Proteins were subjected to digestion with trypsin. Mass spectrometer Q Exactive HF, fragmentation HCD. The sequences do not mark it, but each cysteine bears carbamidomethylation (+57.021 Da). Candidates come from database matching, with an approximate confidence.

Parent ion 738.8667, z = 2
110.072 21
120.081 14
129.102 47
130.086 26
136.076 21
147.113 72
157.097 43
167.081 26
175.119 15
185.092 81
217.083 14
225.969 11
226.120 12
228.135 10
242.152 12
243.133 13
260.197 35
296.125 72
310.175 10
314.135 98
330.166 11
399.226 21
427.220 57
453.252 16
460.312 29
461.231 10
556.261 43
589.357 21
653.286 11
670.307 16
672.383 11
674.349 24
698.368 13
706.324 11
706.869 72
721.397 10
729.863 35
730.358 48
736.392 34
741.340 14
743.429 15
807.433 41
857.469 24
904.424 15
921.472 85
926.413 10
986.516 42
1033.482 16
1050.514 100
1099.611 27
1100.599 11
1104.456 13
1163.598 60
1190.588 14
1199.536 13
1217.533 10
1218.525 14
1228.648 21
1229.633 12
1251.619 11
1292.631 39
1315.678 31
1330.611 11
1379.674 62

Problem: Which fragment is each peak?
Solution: y1 147.11, y2 260.20, y4 460.31, y5 589.36, y6 736.39, y7 807.43, y8 921.47, y9 1050.51, y10 1163.60, y11 1292.63, y12 1379.67, b2 185.09, b3 314.14, b4 427.22, b5 556.26, b6 670.31, b7 741.34, b10 1104.46, b11 1217.53, b12 1330.61, y1-H2O 129.10, y1-NH3 130.09, y7-CH4SO 743.43, y8-CH4SO 857.47, y9-CH4SO 986.52, y9-NH3 1033.48, y11-CH4SO 1228.65, y12-CH4SO 1315.68, b2-H2O 167.08, b3-H2O 296.13, b11-H2O 1199.54, a2 157.10, a4 399.23, prec-CH4SO(2+) 706.87, prec-H2O(2+) 729.86, prec-NH3(2+) 730.36, internal-SE 217.08, internal-EL 243.13, internal-SEL 330.17

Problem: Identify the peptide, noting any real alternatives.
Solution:
1) PSELENAM[+15.9949]ESLIK (very high, 99%)

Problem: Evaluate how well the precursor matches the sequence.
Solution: Calculation gives m/z 738.8662, hence an error of +0.7 ppm.

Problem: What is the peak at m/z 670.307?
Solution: The peak at m/z 670.307 is the ion b6, which here means the first 6 residues (PSELEN), charge 1+.

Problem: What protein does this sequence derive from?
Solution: EF-hand domain-containing protein (F2P81_023382, A0A6A4RZ17), residues 2 to 14 (shared; other genes: 2).